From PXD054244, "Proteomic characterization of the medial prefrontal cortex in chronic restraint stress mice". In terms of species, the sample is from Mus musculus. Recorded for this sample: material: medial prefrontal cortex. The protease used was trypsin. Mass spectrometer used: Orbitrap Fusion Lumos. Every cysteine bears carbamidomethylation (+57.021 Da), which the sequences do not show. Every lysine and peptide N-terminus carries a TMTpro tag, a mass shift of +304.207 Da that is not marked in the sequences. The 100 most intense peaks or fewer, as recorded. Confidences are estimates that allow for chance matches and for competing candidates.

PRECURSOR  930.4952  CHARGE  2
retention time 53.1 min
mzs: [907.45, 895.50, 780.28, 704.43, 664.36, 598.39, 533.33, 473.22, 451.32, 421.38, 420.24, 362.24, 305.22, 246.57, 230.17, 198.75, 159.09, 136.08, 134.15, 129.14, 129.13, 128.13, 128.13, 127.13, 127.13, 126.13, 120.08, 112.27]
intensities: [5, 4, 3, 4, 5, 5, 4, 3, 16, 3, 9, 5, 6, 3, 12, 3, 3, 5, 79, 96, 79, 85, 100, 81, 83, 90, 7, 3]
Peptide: DLMQDMEELK
Certainty: 99%
Competing matches: n/a
Modifications: only the fixed ones
Mass error: +5.0 ppm
Matched intensity: 92%
Backbone bonds with an ion: 5 of 9
Species: Mus musculus
Observed mass: 1858.976 Da
Peak labels: y1 at 451.32, b1 at 420.24, b2 at 533.33, b3 at 664.36, b5 at 907.45, whole tag at 305.22, reporter ion at 126.13, reporter ion at 127.13, reporter ion at 127.13, reporter ion at 128.13, reporter ion at 128.13, reporter ion at 129.13, reporter ion at 129.14, reporter ion at 134.15